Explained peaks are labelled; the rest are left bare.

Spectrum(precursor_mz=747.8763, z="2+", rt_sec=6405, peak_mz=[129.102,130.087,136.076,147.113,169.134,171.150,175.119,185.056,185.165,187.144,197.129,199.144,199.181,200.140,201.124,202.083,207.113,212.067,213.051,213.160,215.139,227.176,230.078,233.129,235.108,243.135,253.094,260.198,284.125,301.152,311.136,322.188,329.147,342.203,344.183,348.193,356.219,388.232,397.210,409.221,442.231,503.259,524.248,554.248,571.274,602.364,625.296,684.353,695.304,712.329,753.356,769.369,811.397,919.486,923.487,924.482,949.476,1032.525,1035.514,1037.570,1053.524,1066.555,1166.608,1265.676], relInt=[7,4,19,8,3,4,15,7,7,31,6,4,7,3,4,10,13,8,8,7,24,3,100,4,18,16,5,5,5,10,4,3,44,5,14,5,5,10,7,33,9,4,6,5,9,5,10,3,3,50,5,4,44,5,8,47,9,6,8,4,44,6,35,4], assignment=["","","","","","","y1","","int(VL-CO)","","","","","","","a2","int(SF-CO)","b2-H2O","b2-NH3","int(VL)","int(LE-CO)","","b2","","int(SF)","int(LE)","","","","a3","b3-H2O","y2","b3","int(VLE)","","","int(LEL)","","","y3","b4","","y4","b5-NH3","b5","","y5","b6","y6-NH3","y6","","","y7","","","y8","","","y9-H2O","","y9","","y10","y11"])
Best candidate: DNVLELVSTDSFR (very high)
Formula: C64H103N17O24
Precursor mass error: +1.2 ppm
Cleavages seen: 11 of 12
From protein: DNA polymerase III, beta subunit (dnaN, D5RAM5)
Another precursor seems to contribute: ETGYFEDVILQPVSYDGGVR [z=3] - 388.232 = y4, 503.259 = y5, 753.356 = y7, 949.476 = y9

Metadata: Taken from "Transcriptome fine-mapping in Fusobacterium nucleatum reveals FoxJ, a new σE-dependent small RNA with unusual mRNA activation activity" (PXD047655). The material is from Fusobacterium nucleatum subsp. nucleatum ATCC 23726. Sample details: strain: ATCC 23726; material: cells; genome: NZ_CP028109.1. Digestion: trypsin. Precursors were fragmented using HCD; instrument: Orbitrap Fusion.